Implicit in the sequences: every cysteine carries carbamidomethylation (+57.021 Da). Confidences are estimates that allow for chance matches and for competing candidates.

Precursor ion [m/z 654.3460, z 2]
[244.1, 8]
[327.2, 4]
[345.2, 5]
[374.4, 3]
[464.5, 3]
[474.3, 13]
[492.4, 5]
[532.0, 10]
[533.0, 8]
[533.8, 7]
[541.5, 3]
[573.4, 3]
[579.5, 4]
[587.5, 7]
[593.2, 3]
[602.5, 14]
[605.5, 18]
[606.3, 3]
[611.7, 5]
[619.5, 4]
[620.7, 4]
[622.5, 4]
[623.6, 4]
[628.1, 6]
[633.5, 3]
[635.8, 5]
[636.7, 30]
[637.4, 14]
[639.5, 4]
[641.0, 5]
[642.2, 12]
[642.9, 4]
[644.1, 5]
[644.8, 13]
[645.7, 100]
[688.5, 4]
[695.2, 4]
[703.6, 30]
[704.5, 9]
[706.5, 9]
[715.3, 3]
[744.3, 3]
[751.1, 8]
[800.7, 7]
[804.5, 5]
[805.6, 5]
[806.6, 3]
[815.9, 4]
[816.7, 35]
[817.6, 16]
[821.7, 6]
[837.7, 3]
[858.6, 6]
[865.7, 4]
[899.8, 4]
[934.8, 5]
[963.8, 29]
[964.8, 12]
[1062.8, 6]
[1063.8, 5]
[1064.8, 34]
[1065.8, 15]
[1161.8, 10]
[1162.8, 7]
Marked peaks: 374.4 -> y3, 602.5 -> y5, 703.6 -> y6, 816.7 -> y7, 963.8 -> y8, 1064.8 -> y9, 345.2 -> b3, 492.4 -> b4, 605.5 -> b5, 706.5 -> b6, 821.7 -> b7, 934.8 -> b8, 1062.8 -> b9, 1161.8 -> b10, 474.3 -> b4-H2O, 587.5 -> b5-H2O, 688.5 -> b6-H2O, 804.5 -> b7-NH3, 645.7 -> p-H2O^2, 606.3 -> b5 M+1, 704.5 -> y6 M+1, 817.6 -> y7 M+1, 964.8 -> y8 M+1, 1063.8 -> b9 M+1, 1065.8 -> y9 M+1, 1162.8 -> b10 M+1
ID: DQTFLTDLQVK
Estimated confidence: very high
Modifications: none
Elemental formula: C58H94N14O20
Calculated mass: 1306.6769 Da
Precursor error: +0.4 ppm
Intensity explained: 64%
Bond coverage: 9 of 10
Observed mass: 1306.677 Da

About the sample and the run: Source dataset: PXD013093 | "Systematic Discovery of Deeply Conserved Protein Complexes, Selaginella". Origin (species): Selaginella moellendorffii. The sample: run type: fraction series; material: green tissue; extract: native protein extract, size exclusion chromatography; fraction: SEC fraction 30. The protein sample was treated with trypsin for digestion. Acquired on Orbitrap Fusion Lumos. Fragment m/z values are accurate only to about 0.5.